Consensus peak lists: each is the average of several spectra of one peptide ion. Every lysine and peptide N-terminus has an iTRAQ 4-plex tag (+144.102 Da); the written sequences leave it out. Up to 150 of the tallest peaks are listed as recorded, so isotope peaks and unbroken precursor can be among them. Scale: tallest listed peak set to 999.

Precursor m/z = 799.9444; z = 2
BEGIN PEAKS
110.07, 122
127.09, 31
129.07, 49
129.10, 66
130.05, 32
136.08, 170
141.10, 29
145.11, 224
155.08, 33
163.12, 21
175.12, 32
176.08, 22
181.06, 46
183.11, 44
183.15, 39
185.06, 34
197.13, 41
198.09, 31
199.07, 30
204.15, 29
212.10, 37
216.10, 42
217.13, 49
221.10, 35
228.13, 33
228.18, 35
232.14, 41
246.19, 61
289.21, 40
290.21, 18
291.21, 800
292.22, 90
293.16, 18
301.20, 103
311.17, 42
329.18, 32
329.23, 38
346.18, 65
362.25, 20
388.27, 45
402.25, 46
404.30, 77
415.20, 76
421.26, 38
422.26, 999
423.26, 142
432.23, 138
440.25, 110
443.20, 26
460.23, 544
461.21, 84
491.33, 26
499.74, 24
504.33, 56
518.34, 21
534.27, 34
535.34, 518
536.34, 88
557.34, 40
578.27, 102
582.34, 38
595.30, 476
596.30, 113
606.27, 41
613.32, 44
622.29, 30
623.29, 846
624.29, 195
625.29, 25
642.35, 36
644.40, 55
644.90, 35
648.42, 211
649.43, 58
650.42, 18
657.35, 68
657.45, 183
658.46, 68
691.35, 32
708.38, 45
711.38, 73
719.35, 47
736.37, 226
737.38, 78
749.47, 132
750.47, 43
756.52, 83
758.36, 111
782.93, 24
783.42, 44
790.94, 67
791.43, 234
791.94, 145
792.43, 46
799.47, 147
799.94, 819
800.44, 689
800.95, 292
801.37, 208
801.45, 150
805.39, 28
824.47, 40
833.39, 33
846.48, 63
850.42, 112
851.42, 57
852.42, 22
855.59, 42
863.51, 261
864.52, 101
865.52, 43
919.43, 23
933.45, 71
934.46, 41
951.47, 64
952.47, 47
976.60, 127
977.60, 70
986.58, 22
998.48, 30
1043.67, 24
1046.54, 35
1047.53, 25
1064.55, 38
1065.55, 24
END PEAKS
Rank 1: SNNYINTLIMK, very strong
Modified residues: only the fixed ones | Molecular formula: C65[13C]6H119N17[15N]2O20S | Calculated monoisotopic mass: 1597.8741 Da | Bonds covered: 10 of 10 | Order taken from the database: none
Ions assigned: y2 422.26 | b4 623.29 | parent++ 799.94 | y1 291.21 | parent++ isotope 800.44 | b3 460.23 | y3 535.34 | a4 595.30 | parent++ 2nd isotope 800.95 | y6 863.51 | parent-NH3++ 791.43 | b5 736.37 | whole tag 145.11 | y4 648.42 | b4 isotope 624.29 | immonium Y 136.08 | parent++ 3rd isotope 801.45 | parent-NH3++ isotope 791.94 | y2 isotope 423.26 | a3 432.23 | y5 749.47 | y7 976.60 | a4 isotope 596.30 | b6 850.42 | y6 isotope 864.52 | y1 isotope 292.22 | y3 isotope 536.34 | b5 isotope 737.38 | b7-H2O 933.45 | y7 isotope 977.60 | parent-H2O++ 790.94 | b2 346.18 | b7 951.47 | y6-NH3 846.48 | y4 isotope 649.43 | b6 isotope 851.42 | b7 isotope 952.47 | b5-NH3 719.35 | parent-NH3++ 2nd isotope 792.43 | a5 708.38 | y6 2nd isotope 865.52 | y5 isotope 750.47 | int(INT-H2O) 311.17 | int(NT) 216.10 | b4-NH3 606.27 | b1 232.14 | b7-H2O isotope 934.46 | b8 1064.55 | b8-H2O 1046.54 | int(IN) 228.13 | b6-NH3 833.39 | int(INT) 329.18 | int(NT-H2O) 198.09 | a1 204.15 | b3-NH3 443.20 | b4 2nd isotope 625.29 | b8-H2O isotope 1047.53 | b8 isotope 1065.55 | b6 2nd isotope 852.42 | y4 2nd isotope 650.42

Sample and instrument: Species: Plasmodium falciparum. The spectra were recorded with HCD fragmentation.